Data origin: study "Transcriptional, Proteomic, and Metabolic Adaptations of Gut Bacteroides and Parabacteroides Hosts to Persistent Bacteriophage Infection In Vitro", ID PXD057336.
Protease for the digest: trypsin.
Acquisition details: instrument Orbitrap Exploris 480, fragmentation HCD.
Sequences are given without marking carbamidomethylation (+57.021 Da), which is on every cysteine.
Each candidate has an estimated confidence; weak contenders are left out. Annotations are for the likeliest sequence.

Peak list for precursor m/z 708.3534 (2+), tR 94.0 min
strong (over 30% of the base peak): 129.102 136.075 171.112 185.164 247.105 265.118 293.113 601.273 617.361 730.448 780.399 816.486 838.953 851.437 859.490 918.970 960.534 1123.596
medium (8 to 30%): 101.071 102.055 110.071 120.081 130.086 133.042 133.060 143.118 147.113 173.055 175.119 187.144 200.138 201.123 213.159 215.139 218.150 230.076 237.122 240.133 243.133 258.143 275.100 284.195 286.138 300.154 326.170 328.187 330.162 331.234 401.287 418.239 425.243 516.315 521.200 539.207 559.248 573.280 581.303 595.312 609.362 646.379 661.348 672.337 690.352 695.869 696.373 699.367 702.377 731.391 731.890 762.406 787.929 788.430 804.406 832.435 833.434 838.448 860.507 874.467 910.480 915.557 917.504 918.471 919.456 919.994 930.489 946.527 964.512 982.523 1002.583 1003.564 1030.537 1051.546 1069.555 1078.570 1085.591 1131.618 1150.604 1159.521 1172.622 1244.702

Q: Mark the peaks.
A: 175.119: y1 +R, 401.287: y3 +IL, 516.315: y4 +D, 617.361: y5 +T, 730.448: y6 +L, 859.490: y7 +E, 960.534: y8 +T, 1123.596: y9 +Y, 293.113: b2 +EY, 275.100: b2-H2O, 539.207: b4-H2O, 102.055: a1, 265.118: a2, 136.075: immonium Y

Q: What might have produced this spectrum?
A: EYYTELTDILR (99%)

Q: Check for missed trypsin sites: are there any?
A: None.

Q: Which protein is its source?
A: Protein BatD (EAJ06_12330, A0A415AG12, Bacteroides intestinalis), residues 222 to 232 (not unique: other genes encoding it, 2).

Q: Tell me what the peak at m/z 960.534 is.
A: That peak, m/z 960.534, is y8: the last 8 residues (TELTDILR), charge 1+.

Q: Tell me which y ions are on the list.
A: y1, y3, y4, y5, y6, y7, y8 and y9.